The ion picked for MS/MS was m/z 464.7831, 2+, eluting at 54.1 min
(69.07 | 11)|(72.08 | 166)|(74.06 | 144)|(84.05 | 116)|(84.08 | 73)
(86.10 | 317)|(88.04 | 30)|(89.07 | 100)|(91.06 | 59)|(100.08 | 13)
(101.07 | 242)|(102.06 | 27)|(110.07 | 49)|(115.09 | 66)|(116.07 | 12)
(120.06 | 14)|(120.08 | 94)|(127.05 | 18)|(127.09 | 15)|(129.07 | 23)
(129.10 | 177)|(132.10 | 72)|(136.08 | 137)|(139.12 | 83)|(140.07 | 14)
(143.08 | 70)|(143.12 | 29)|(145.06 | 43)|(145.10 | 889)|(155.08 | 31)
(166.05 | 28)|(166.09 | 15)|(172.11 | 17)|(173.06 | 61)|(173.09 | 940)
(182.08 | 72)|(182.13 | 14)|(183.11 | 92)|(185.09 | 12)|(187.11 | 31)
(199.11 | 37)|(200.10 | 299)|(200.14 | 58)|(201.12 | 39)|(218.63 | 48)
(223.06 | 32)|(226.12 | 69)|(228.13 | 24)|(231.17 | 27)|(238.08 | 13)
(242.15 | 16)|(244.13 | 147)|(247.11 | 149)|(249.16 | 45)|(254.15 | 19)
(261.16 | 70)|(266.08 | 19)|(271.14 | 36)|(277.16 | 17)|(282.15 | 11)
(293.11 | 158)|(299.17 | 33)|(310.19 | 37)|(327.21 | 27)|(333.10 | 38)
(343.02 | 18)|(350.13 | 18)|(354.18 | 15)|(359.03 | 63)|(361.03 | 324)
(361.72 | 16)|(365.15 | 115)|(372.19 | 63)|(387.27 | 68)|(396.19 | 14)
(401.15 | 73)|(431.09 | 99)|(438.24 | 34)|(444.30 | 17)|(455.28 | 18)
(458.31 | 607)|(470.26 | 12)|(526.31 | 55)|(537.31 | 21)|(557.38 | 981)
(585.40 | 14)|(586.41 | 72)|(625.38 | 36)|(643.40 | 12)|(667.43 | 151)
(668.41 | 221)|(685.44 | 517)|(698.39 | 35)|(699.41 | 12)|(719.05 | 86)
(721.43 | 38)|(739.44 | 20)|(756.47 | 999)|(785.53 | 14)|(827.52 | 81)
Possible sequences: {"TAAQVARVL": "firm"}
Modified residues: none
Theoretical neutral mass: 927.5502 Da
Share of listed intensity explained: 68%
Protein: CCR4-NOT transcription complex subunit 1 (CNOT1, A5YKK6)
Position in protein: 286-294
Organism: Homo sapiens
Neutral mass: 927.552 Da
Residues the ladder does not order: none
Peak labels: 132.10 is y1, 231.17 is y2, 387.27 is y3, 458.31 is y4, 557.38 is y5, 685.44 is y6, 756.47 is y7, 827.52 is y8, 173.09 is b2, 244.13 is b3, 372.19 is b4, 698.39 is b7, 668.41 is y6-NH3, 155.08 is b2-H2O, 226.12 is b3-H2O, 354.18 is b4-H2O, 74.06 is a1, 145.10 is a2, 115.09 is AA-CO internal, 143.08 is AA internal, 172.11 is AQ-CO internal, 200.10 is AQ internal, 200.14 is QV-CO internal, 228.13 is QV internal, 271.14 is AAQ internal, 299.17 is AQV internal, 327.21 is VAR internal, 455.28 is QVAR internal, 72.08 is imm V, 84.05 is imm Q-NH3, 86.10 is imm L/I, 101.07 is imm Q

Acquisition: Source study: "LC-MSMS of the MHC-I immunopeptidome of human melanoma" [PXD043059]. In terms of species, the sample is from Homo sapiens. Sample conditions: extract: MHC class I immunoprecipitated peptides. The samples were not digested with a protease. MS used: orbitrap.